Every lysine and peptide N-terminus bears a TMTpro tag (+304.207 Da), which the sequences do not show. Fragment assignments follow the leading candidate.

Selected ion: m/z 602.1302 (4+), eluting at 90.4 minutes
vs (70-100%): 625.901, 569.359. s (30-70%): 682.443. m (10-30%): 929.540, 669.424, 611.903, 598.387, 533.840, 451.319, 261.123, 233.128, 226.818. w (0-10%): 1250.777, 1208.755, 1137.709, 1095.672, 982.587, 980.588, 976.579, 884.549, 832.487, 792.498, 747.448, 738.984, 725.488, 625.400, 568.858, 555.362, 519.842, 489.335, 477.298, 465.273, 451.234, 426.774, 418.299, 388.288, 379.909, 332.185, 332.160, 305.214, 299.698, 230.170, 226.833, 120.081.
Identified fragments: imm F 120.08, PY-CO internal 233.13, PY internal 261.12, y2++ 299.70, cleaved tag 305.21, PYA internal 332.16, b2++ 426.77, y1 451.32, y5++ 465.27, b3++ 477.30, b4++ 533.84, b5++ 569.36, y2 598.39, b6++ 625.90, y3 669.42, b7++ 682.44, b8++ 738.98, y4 832.49, y5 929.54, b5 1137.71
Assignment: KDTLAILLPYAFK
Estimated probability: 0.99
Modifications: only the fixed ones
Molecular formula: C97[13C]21H192N18[15N]6O27
Monoisotopic mass: 2404.4915 Da
Precursor mass error: +0.1 ppm
Intensity explained: 84%
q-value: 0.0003
Neutral mass: 2404.492 Da

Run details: Proteolytic enzyme: trypsin. The peptides were measured on Orbitrap Fusion Lumos.